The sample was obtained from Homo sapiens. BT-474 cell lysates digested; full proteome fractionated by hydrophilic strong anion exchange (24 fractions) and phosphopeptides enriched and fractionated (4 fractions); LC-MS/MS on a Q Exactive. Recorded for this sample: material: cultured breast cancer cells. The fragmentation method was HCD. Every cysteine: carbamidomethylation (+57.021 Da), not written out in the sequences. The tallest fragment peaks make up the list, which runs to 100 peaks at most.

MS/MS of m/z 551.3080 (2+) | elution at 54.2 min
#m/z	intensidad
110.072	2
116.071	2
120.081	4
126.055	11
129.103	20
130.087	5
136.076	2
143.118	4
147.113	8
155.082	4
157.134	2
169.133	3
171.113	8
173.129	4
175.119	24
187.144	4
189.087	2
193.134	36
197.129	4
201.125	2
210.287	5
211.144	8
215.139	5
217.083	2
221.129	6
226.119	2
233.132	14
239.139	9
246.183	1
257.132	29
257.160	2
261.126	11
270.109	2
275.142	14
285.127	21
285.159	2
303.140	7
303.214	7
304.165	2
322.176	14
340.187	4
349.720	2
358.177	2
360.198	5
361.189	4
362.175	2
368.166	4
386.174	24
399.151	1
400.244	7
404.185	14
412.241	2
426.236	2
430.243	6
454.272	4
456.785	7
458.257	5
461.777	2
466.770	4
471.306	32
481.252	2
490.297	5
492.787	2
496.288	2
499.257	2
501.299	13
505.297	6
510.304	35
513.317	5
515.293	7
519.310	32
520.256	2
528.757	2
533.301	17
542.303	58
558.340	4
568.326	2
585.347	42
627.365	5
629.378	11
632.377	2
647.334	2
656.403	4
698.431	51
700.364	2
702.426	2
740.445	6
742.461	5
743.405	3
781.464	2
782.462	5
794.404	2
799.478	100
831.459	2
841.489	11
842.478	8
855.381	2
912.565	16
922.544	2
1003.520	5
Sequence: (+42.01)-M(+15.99)LTINPAKR
Chance of being right: 99%
Could also be: none
Modifications: acetylation on the N-terminus and oxidation on M1; Bond coverage: 7 of 8
Ions assigned:
y1: 175.12
int LT-CO: 187.14
int LT-H2O: 197.13
int LT: 215.14
b2-CH4SO: 239.14
a2: 275.14
b2-H2O: 285.13
b2: 303.14
y2: 303.21
b3-CH4SO: 340.19
y6^2: 349.72
b3-H2O: 386.17
y7^2: 400.24
b3: 404.19
int TINP: 426.24
y8^2: 456.79
y4: 471.31
b4-H2O: 499.26
p-CH4SO^2: 519.31
p-H2O^2: 542.30
y5-NH3: 568.33
y5: 585.35
y6: 698.43
y7-H2O: 781.46
y7: 799.48
y8: 912.57